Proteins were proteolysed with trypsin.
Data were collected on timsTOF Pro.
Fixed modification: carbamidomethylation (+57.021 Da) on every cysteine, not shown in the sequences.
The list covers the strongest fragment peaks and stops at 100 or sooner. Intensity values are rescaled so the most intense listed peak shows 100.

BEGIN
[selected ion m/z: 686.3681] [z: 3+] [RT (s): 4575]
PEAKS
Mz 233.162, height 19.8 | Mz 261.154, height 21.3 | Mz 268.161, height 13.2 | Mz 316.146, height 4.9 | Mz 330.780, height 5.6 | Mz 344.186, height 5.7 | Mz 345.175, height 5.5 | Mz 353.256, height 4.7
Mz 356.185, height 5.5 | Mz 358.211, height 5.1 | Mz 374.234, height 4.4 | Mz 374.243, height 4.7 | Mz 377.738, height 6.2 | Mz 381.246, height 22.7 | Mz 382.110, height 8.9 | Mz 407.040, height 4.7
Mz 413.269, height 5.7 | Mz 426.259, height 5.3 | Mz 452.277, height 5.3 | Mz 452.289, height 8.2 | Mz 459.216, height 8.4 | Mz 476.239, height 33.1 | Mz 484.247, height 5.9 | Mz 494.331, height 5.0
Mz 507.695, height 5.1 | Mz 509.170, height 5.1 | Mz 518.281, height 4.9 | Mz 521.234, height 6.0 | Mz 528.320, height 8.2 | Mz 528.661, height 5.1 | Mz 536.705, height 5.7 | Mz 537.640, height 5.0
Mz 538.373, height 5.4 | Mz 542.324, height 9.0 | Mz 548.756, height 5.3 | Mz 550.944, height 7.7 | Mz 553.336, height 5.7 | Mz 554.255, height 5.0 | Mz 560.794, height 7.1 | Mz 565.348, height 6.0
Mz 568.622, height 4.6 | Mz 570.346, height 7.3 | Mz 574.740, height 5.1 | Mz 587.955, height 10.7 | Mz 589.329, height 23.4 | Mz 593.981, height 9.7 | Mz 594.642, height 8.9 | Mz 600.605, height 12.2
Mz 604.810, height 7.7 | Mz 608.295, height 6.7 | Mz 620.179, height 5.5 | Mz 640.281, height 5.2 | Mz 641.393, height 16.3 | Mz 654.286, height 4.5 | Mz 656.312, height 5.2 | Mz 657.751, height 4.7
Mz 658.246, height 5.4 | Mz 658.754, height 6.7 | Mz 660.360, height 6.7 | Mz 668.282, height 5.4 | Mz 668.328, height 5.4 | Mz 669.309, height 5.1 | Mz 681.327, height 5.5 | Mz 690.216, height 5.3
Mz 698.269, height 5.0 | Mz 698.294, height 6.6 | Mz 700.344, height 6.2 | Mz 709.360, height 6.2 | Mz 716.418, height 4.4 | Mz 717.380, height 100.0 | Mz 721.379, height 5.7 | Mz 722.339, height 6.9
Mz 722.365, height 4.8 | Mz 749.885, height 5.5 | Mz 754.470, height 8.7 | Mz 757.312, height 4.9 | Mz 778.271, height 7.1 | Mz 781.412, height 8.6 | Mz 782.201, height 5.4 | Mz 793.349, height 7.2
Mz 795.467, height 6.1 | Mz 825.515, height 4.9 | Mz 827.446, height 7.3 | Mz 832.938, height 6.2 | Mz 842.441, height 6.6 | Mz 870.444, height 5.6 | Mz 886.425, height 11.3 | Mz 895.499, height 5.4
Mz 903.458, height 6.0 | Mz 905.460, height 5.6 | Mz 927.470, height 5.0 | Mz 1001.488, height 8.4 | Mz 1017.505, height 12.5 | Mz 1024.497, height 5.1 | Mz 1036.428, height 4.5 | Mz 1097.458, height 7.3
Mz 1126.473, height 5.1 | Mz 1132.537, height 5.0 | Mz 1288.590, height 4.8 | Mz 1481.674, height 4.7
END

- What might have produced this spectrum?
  {"IFLPAVLATNNWGALNQSK": "99%"}

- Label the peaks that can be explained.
  y7 717.380, y4 476.239, y5 589.329, int LPAV 381.246, b2 261.154, a2 233.162, b6 641.393, int PAV 268.161, y9 1017.505, y8-NH3 886.425, b5 542.324, b7 754.470, y4-NH3 459.216, y11-NH3++ 608.295, y6 660.360, y16++ 842.441, y13-NH3++ 700.344, y8 903.458, y3-H2O 344.186, y3-NH3 345.175, y14-NH3++ 749.885, int FLP 358.211, b8 825.515, b3 374.243

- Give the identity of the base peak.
  m/z: 717.380 | Ion: y7 | Description: the last 7 residues (GALNQSK), charge 1+

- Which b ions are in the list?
  b2, b3, b5, b6, b7 and b8.